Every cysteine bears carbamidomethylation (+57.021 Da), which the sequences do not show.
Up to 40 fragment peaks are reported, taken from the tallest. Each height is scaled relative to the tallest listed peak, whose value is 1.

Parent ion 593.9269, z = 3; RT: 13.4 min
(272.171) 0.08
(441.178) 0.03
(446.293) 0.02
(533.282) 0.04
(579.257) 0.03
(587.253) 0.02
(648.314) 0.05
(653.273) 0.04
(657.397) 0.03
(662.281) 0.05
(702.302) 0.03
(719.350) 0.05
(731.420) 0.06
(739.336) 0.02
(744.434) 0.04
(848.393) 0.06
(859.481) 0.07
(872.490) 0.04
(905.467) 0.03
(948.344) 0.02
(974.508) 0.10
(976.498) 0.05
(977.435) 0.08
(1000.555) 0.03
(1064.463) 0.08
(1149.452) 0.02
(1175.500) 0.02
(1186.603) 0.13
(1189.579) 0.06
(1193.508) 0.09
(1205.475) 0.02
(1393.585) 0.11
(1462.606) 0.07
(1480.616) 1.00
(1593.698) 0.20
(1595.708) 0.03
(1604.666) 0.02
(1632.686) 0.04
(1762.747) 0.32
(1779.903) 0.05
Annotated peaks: {"y13+": 1480.616, "y14+": 1593.698, "y12+": 1393.585, "y10+": 1193.508, "y8+": 977.435, "a2+": 272.171, "y9+": 1064.463, "y13-H2O+": 1462.606, "y7+": 848.393, "y6+": 719.350, "y5+": 648.314, "y10-H2O+": 1175.500}
Assignment: WISAEESEEADKEEK (prob. 99%)
Chemical formula: C75H114N18O32 | Monoisotopic mass: 1778.7847 Da | Precursor error: -14.5 ppm | Explained intensity: 57% | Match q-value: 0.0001 | Protein match: Nap family protein (PDIGIT_LOCUS2735, A0A9W4U4G3) | Position in protein: 234-248 | Organism: Periconia digitata | Observed mass: 1778.759 Da

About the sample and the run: This one is from Periconia digitata. Conditions of this sample: strain: Y3 (CNCM I-4278); material: mycelium. Proteolysis: trypsin. The mass spectrometer used for acquisition was timsTOF Pro.